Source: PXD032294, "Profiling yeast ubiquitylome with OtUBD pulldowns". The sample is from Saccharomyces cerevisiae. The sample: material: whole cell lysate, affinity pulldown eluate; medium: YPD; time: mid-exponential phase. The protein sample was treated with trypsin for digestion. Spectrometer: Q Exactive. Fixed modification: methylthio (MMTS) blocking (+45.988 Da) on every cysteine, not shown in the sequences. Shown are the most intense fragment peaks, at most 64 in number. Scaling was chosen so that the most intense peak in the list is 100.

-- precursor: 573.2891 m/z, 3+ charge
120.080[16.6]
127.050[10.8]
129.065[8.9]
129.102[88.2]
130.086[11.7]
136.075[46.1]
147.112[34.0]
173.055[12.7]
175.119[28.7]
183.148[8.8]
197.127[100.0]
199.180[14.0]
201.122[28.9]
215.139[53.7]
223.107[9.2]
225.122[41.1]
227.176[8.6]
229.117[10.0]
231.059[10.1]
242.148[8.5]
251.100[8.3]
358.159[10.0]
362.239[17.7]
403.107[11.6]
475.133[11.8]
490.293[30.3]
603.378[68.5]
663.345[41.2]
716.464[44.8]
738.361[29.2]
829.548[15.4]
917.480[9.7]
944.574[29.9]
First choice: ELGDDDEDLLIQSKK - very high, 99%
PTMs: none; Precursor mass error: +2.1 ppm; Share of listed intensity explained: 66%; Bonds covered: 8 of 14; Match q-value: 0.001; Protein match: Transcriptional activator of sulfur metabolism MET4 (MET4, P32389); Residues: 588-602; Taxon: Saccharomyces cerevisiae; Order not fixed by the main ion series: E1-L2, G3-E7, S13-K14
Annotated peaks: 129.102 y1-H2O; 130.086 y1-NH3; 147.112 y1; 173.055 internal-GD; 199.180 internal-LL-CO; 201.122 internal-DL-CO; 215.139 a2; 225.122 b2-H2O; 227.176 internal-LL; 229.117 internal-DL; 231.059 internal-DD; 242.148 internal-IQ; 358.159 internal-EDL; 362.239 y3; 403.107 internal-GDDD; 490.293 y4; 603.378 y5; 716.464 y6; 738.361 y13++; 829.548 y7; 944.574 y8